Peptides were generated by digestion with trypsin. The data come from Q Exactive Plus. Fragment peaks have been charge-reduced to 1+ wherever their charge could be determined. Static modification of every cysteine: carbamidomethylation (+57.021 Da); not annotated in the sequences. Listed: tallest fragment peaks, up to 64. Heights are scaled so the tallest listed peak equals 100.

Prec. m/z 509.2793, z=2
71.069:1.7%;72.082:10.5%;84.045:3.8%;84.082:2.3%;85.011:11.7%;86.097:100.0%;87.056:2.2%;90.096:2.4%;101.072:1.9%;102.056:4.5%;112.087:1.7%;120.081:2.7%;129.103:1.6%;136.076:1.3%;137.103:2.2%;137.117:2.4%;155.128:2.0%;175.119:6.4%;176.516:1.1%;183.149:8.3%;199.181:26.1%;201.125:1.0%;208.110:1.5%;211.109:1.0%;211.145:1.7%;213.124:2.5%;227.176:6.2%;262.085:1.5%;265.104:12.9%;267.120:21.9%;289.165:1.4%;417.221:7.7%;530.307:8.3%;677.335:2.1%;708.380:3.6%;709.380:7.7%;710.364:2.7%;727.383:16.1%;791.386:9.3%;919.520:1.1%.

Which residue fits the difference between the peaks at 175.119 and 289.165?
The gap comes to 114.046. The residue that fits is asparagine (N), residue mass 114.043.

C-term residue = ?
R, that is, arginine.

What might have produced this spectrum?
LLNM[+15.9949]LQNR (0.99)

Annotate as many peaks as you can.
  175.12 y(1)
  289.17 y(2)
  417.22 y(3)
  530.31 y(4)
  677.34 y(5)
  791.39 y(6)
  227.18 b(2)
  727.38 y(6)-64
  199.18 a(2)
  262.09 int(NM[+15.9949])
  84.05 Imm-Q-17
  86.10 Imm-L/I
  87.06 Imm-N
  101.07 Imm-Q
  112.09 Imm-R-17

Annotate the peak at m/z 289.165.
The m/z 289.165 peak is y(2), meaning the last 2 residues (NR), charge 1+.